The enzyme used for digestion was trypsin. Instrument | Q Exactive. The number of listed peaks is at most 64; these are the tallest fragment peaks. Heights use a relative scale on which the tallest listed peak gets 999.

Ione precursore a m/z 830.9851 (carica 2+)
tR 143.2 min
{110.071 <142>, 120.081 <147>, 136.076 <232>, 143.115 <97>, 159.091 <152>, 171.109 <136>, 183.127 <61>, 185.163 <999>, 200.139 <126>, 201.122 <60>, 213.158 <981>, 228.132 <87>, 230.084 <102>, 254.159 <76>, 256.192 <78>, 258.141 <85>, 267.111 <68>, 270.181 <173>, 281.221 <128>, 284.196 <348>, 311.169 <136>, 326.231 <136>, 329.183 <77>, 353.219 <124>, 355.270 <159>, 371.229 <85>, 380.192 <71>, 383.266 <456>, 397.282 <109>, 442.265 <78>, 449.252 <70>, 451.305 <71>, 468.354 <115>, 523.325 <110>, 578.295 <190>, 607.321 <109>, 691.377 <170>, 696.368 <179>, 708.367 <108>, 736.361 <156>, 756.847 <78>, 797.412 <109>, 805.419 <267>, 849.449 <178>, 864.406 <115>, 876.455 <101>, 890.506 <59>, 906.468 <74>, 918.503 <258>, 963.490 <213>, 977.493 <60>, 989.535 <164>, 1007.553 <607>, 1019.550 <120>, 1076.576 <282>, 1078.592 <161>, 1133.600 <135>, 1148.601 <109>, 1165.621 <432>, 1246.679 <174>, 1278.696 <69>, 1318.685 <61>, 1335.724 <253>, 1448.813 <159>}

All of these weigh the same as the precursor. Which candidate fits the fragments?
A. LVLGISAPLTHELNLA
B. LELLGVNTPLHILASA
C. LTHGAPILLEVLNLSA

Best fit: A
Counting the matched b and y ions gives 10 for A, 0 for B and 0 for C.

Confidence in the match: 0.99
Ion assignments: y6 696.37; y7 797.41; y9 1007.55; y10 1078.59; y11 1165.62; y12 1278.70; y13 1335.72; y14 1448.81; b2 213.16; b4 383.27; y9-H2O 989.54; y11-NH3 1148.60; y13-NH3 1318.69; a2 185.16; a4 355.27; internal-IS 201.12; internal-HE 267.11; internal-VLG 270.18; internal-LGI 284.20; internal-GISA 329.18; internal-LGIS 371.23; internal-HEL 380.19; internal-PLTH 449.25; internal-PLTHE 578.30; internal-PLTHEL 691.38; H immonium 110.07